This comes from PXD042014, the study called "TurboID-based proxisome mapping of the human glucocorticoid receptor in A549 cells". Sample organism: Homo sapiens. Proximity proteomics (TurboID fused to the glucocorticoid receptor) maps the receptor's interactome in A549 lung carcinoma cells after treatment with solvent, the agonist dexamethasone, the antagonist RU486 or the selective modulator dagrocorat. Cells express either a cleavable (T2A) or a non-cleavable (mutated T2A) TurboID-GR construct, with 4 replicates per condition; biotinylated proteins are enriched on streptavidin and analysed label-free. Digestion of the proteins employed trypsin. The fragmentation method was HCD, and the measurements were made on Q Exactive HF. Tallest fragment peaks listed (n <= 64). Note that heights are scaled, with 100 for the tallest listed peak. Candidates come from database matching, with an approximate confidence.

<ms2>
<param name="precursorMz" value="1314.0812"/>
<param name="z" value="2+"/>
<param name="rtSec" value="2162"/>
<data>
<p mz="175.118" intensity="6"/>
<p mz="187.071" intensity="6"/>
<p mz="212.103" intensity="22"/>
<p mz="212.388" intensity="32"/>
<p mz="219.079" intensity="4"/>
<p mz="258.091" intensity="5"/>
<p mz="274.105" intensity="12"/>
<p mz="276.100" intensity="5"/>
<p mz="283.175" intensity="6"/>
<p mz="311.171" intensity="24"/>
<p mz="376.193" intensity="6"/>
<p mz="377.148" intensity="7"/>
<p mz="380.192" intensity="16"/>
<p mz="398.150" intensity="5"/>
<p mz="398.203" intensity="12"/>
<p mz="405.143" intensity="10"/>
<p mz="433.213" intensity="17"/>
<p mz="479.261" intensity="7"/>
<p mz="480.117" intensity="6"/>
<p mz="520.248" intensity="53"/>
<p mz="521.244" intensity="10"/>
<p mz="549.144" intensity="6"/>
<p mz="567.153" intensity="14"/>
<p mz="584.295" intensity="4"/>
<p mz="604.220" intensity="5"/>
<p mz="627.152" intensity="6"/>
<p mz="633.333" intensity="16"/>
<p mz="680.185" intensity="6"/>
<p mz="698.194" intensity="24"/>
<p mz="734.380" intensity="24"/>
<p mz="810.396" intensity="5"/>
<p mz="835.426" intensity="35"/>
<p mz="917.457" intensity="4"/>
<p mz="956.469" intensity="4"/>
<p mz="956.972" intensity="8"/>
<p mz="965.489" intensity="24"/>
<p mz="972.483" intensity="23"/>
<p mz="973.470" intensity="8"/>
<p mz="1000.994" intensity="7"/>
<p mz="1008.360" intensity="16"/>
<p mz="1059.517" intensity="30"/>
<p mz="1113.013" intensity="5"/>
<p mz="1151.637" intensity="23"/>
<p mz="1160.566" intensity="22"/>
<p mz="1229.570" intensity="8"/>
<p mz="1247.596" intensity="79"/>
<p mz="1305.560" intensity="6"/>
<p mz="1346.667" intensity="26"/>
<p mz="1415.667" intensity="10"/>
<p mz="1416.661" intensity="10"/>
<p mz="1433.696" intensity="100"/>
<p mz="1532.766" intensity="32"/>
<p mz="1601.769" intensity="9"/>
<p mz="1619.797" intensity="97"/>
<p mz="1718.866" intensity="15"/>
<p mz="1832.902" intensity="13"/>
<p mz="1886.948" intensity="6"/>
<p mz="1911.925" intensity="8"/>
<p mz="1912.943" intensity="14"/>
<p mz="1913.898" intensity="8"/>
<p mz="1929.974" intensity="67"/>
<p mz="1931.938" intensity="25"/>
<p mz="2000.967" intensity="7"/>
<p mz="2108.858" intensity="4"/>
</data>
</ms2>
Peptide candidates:
* MSGEC[Cysteinyl]APNVSVSVSTSHTTISGGGSR [strong, 90%]
PTMs: cysteinylation on C5 | Calculated mass: 2626.1421 Da | Precursor mass error: +2.2 ppm | Bonds covered: 22 of 25 | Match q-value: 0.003 | From protein: Keratin, type II cytoskeletal 1 (KRT1, P04264) | Species: Homo sapiens
Matched peaks: 1433.696 is y15; 1619.797 is y17; 1247.596 is y13; 1929.974 is y20; 520.248 is y6; 835.426 is y9; 1532.766 is y16; 1059.517 is y11; 1346.667 is y14; 734.380 is y8; 698.194 is b6; 311.171 is PNV internal; 965.489 is y20^2; 972.483 is y10; 1160.566 is y12; 212.103 is PN internal; 433.213 is y5; 1008.360 is b9; 633.333 is y7; 1718.866 is y18; 1912.943 is y20-NH3; 1832.902 is y19; 274.105 is SGE internal; 398.203 is PNVS internal; 405.143 is b4; 1416.661 is y15-NH3; 1601.769 is y17-H2O; 956.972 is y20-NH3^2; 1229.570 is y13-H2O; 377.148 is a4; 1000.994 is y21^2; 627.152 is b5; 1305.560 is parent-NH3^2; 376.193 is y4; 175.118 is y1; 187.071 is GE internal; 680.185 is b6-H2O; 258.091 is b3-H2O; 276.100 is b3; 810.396 is y17^2; 219.079 is b2; 956.469 is y20-H2O^2